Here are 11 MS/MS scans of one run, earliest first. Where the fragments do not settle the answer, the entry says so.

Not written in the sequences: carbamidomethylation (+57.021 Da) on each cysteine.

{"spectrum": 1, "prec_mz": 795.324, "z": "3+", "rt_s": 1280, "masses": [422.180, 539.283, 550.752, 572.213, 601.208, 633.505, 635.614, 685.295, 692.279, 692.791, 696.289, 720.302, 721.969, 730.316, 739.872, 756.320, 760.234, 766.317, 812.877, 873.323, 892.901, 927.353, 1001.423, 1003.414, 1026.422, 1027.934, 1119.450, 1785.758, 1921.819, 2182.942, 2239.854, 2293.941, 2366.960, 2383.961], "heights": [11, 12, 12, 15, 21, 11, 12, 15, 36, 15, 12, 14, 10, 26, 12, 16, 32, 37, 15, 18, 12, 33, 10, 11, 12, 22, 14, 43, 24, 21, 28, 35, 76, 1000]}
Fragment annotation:
- 696.289: y5
- 927.353: y7
- 1026.422: y8
- 692.279: y11(2+)
- 756.320: y12(2+)
- 812.877: y13(2+)
- 892.901: y14(2+)
- 1921.819: y15
- 766.317: y18(3+)
- 760.234: b6
- 873.323: b7
- 1001.423: b8
- 1119.450: b18(2+)
- 720.302: b12-18(2+)
- 2383.961: precursor
ID: SDEMHCLKPMEVCAHHCDK (0.90)

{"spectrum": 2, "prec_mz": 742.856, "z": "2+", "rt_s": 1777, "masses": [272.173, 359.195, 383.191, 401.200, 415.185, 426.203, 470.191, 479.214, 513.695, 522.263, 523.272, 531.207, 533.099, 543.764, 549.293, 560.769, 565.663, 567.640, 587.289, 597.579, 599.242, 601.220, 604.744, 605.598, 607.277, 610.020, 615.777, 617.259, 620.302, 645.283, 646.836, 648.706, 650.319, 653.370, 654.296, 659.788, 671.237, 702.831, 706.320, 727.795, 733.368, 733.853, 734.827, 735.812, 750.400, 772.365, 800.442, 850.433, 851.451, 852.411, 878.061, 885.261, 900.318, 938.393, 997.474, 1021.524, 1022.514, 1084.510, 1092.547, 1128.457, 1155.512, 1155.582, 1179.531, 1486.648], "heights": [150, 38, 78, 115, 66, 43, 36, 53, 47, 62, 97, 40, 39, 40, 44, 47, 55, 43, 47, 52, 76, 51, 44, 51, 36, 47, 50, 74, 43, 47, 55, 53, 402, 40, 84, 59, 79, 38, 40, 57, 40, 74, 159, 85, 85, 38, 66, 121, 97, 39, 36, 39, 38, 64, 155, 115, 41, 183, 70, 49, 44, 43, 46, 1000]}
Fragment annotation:
- 272.173: y2
- 359.195: y3
- 522.263: y4
- 650.319: y5
- 850.433: y7
- 997.474: y8
- 1084.510: y9
- 401.200: b4
- 383.191: b4-18
- 617.259: b6-18
- 733.853: precursor-18(2+)
ID: ETVASM(ox)TVQYSPR (0.99)

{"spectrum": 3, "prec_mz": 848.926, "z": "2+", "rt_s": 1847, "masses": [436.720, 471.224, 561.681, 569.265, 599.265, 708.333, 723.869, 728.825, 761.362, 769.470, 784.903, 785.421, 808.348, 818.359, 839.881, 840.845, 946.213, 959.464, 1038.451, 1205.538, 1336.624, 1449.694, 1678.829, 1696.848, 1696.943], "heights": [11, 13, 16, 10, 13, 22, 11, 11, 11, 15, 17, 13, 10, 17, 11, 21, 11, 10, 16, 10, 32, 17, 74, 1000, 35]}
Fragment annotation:
- 1336.624: b11
- 1449.694: b12
- 471.224: b8-17(2+)
- 1696.848: precursor
ID: ERDQLQTSYNTLTK (0.35); ERDQLQTSYNTITK (0.10); ERDQIQTSYNTLTK (0.10)
These differ only by I and L, which have the same mass.

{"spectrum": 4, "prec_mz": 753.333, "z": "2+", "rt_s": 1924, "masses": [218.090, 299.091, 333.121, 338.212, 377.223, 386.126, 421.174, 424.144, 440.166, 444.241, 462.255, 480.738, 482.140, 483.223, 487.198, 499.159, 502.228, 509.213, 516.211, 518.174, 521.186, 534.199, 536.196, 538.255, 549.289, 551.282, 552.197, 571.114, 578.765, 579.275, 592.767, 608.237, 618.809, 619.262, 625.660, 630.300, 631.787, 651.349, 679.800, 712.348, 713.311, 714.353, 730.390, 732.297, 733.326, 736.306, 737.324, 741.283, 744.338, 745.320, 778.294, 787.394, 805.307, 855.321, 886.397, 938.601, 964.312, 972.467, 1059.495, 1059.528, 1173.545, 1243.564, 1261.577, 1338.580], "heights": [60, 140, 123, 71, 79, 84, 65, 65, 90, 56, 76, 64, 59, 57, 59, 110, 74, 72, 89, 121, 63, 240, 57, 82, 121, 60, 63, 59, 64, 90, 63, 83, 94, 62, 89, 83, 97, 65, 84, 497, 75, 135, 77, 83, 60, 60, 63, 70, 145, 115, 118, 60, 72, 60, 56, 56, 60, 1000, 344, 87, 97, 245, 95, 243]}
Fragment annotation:
- 462.255: y4
- 549.289: y5
- 712.348: y6
- 972.467: y8
- 1059.495: y9
- 1173.545: y10
- 333.121: b3
- 534.199: b5
- 444.241: y4-18
- 578.765: y10-17(2+)
- 1243.564: y11-17
- 744.338: precursor-18(2+)
ID: MNSNSPYYSDSLK (0.99)

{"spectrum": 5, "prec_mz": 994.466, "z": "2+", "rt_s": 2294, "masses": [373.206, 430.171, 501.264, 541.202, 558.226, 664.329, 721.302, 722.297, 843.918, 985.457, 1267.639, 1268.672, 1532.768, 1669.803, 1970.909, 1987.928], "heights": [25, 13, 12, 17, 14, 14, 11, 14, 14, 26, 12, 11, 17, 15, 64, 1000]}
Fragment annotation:
- 373.206: y3
- 501.264: y4
- 664.329: y5
- 1267.639: y10
- 843.918: y13(2+)
- 430.171: b3
- 558.226: b4
- 1669.803: y13-17
- 541.202: b4-17
- 985.457: precursor-18(2+)
- 1987.928: precursor
ID: WDQQYPQQHIYQPEK (0.90)

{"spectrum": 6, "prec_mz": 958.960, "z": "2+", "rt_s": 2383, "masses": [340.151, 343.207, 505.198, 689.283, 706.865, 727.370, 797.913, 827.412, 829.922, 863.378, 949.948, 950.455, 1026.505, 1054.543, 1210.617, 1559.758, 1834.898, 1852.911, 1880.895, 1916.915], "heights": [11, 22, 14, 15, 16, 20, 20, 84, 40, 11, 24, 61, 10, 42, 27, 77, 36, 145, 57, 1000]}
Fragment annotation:
- 343.207: y3
- 827.412: y7
- 1054.543: y9
- 1210.617: y11
- 706.865: y13(2+)
- 1559.758: y14
- 829.922: y15(2+)
- 505.198: b4
- 863.378: b8
- 797.913: y15-64(2+)
- 340.151: b3-18
- 689.283: b6-18
- 1026.505: b10-64
- 949.948: precursor-18(2+)
- 950.455: precursor-17(2+)
- 1916.915: precursor
ID: EEVM(ox)TTGVLNPSHYPAR (0.90)

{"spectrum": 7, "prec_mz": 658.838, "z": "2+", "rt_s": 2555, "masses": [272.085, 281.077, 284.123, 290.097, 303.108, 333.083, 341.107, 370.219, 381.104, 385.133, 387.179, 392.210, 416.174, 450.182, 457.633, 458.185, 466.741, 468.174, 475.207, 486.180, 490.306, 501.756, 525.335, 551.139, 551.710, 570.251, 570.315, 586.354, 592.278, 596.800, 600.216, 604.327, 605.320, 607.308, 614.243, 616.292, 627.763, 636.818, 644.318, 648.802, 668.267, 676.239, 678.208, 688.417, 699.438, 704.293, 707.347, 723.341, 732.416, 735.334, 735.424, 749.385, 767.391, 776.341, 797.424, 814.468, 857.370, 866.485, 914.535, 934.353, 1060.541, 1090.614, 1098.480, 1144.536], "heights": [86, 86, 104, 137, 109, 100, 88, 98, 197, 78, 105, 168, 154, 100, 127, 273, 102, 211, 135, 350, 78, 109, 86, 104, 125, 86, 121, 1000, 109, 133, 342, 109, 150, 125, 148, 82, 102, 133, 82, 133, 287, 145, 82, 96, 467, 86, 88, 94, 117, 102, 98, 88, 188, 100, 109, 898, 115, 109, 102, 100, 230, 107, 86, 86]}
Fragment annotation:
- 586.354: y6
- 699.438: y7
- 814.468: y8
- 290.097: b3
- 272.085: b3-18
- 486.180: b5-17
- 600.216: b6-18
ID: SSDNVDIPASALK (0.90)

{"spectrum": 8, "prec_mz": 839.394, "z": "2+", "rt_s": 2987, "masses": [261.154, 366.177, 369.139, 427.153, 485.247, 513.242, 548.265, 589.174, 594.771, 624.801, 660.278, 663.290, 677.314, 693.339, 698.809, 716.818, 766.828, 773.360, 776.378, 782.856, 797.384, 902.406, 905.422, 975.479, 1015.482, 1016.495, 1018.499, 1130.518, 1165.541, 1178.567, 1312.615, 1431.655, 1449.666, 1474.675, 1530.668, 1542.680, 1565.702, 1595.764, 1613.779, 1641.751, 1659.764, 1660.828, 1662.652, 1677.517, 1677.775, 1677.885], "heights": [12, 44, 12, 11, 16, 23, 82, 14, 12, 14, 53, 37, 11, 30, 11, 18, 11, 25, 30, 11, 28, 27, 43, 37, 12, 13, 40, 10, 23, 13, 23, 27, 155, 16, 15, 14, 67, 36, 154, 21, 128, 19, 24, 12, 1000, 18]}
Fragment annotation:
- 261.154: y2
- 548.265: y5
- 663.290: y6
- 776.378: y7
- 905.422: y8
- 1018.499: y9
- 1165.541: y10
- 1312.615: y11
- 1449.666: y12
- 782.856: y13(2+)
- 366.177: b3
- 513.242: b4
- 660.278: b5
- 773.360: b6
- 902.406: b7
- 1015.482: b8
- 1130.518: b9
- 1431.655: y12-18
- 716.818: y12-17(2+)
- 485.247: a4
- 1677.775: precursor
ID: IDHFM(ox)LELDGTENK (0.99)

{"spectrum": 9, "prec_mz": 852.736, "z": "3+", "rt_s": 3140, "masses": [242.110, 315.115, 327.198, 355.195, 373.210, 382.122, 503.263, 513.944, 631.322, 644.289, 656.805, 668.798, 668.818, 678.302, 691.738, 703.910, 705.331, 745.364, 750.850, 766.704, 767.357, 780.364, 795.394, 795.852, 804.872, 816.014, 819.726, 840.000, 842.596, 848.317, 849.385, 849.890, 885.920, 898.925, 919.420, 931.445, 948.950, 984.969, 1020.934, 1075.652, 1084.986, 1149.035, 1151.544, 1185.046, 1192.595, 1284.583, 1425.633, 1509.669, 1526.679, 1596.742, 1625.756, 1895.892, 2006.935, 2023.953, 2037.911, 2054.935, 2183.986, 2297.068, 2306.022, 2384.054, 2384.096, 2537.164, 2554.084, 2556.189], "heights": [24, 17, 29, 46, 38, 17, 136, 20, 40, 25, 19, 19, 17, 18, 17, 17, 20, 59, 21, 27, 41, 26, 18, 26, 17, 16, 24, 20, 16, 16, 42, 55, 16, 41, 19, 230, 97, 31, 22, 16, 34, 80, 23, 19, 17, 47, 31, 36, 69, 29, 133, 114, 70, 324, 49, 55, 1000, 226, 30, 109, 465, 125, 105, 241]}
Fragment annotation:
- 503.263: y4
- 631.322: y5
- 745.364: y6
- 931.445: y7
- 849.385: y13(2+)
- 898.925: y14(2+)
- 1895.892: y15
- 2023.953: y17
- 2183.986: y18
- 2297.068: y19
- 1149.035: y19(2+)
- 2384.096: y20
- 373.210: b4
- 1284.583: b12
- 1526.679: b14
- 1625.756: b15
- 2006.935: y17-17
- 355.195: b4-18
- 804.872: b15-17(2+)
- 2556.189: precursor
- 849.890: y13(2+) iso1
ID: TASICGAVVHCQQNVWNQPQMK (0.99)

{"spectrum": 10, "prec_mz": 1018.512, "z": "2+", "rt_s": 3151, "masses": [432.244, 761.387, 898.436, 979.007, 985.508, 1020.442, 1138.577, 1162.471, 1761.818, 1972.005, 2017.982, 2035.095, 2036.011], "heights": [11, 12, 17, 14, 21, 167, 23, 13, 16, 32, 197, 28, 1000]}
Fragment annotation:
- 432.244: y4
- 1138.577: y10
- 761.387: b6
- 898.436: b7
- 2036.011: precursor
ID: QVEYLQHPSLYVM(ox)TPSK (0.60)

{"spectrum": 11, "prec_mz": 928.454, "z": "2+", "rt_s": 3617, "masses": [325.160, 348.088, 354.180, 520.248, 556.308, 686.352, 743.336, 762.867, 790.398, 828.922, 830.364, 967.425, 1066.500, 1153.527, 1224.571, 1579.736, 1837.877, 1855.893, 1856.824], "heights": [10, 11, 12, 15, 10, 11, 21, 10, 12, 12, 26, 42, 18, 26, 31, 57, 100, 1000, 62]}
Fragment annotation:
- 743.336: y5
- 830.364: y6
- 967.425: y7
- 1066.500: y8
- 1153.527: y9
- 1224.571: y10
- 1579.736: y14
- 790.398: b8
- 686.352: b7-17
- 1855.893: precursor
ID: YLGANLASVHSYEEFR (0.90)

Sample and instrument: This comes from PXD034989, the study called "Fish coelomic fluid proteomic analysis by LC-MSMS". Cleaved with trypsin. Acquisition instrument: timsTOF Pro.